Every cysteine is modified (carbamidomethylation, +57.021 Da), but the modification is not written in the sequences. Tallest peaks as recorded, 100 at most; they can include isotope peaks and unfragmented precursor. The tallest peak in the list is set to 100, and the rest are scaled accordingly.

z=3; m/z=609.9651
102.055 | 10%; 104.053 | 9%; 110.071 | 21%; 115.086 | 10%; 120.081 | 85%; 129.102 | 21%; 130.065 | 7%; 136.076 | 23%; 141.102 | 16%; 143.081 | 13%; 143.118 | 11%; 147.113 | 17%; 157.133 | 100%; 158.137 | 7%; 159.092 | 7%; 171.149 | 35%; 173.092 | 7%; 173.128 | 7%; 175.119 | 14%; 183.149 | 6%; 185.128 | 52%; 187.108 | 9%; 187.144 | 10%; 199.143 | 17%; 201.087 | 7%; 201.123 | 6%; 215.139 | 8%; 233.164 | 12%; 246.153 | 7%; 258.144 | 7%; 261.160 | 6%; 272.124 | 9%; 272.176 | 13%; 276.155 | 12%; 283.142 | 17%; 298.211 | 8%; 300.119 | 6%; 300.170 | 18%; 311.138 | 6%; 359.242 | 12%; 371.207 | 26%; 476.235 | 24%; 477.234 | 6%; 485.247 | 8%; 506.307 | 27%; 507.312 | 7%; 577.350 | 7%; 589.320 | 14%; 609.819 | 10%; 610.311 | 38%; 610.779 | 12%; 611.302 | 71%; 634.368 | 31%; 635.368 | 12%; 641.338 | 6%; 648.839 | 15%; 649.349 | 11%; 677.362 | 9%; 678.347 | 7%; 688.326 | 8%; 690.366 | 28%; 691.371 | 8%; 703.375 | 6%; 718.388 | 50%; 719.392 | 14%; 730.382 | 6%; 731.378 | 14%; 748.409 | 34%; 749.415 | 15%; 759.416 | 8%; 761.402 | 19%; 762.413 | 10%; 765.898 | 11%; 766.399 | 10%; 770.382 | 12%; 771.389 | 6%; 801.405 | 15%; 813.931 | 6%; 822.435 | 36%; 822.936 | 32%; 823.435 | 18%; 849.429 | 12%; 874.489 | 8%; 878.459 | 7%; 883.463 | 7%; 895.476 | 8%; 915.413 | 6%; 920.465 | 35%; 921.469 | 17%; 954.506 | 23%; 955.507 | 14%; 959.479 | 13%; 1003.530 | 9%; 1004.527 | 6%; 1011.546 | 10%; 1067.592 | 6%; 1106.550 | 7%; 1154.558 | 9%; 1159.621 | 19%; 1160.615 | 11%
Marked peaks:
175.119: y1
246.153: y2
359.242: y3
506.307: y4
577.350: y5
634.368: y6
748.409: y7
895.476: y8
1154.558: y11
199.143: b2
731.378: y7-17
878.459: y8-17
915.413: b10-18
171.149: a2
120.081: Imm-F
507.312: y4 iso1
635.368: y6 iso1
749.415: y7 iso1
Best match: VVDTTSAGDSFNGAFLAR
Match confidence: confident, 99%
Formula: C79H122N22O28 | Monoisotopic mass: 1826.8799 Da | Precursor mass error: -3.5 ppm | Explained intensity: 22% | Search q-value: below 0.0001 | Precursor neutral mass: 1826.873 Da
Probably co-isolated: ALLAYHGVELATIAEEK [z=3] - y1 147.113, b2 185.128, y2 276.155, b3 298.211, y4 476.235, y5 589.320, y6 690.366, y7 761.402, y8 874.489, b9 954.506, y9 1003.530, b10 1067.592, y11 1159.621

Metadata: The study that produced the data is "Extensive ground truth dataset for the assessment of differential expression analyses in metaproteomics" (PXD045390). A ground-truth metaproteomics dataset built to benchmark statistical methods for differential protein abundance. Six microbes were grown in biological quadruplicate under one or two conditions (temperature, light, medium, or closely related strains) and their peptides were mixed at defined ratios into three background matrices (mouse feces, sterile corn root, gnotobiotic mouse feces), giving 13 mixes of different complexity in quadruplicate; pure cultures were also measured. The peptides result from digestion with trypsin. The instrument in this experiment was Orbitrap Exploris 480; ions were fragmented by HCD.